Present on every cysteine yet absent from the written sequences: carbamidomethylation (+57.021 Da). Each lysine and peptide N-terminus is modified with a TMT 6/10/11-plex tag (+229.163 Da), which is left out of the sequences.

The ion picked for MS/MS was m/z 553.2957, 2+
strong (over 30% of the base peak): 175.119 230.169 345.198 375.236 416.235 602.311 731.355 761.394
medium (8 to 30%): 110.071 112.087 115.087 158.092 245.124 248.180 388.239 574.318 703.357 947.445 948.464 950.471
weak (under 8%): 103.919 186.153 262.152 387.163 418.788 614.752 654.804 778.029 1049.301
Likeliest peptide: DAWEISR
ID confidence: confident
Modified residues: only the fixed ones
Elemental formula: C46[13C]4H77N12[15N]O15
Calculated mass: 1104.5767 Da
Error: +0.2 ppm
Cleavages seen: 6 of 6
Species: Homo sapiens
Residues the ladder does not order: none
Explained peaks:
731.355,b4
761.394,y6
175.119,y1
345.198,b1
602.311,b3
375.236,y3
230.169,whole tag
416.235,b2
245.124,y2-17
703.357,a4
388.239,a2
574.318,a3
158.092,y1-17
112.087,imm. R-17
262.152,y2

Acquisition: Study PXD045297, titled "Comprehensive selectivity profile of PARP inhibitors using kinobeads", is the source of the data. The material is from Homo sapiens. Sample conditions: material: lysate mix of HEK293, K-562, HepG2 cells and placenta; method: kinobeads pull-down, TMT labelled. Proteins were subjected to digestion with trypsin.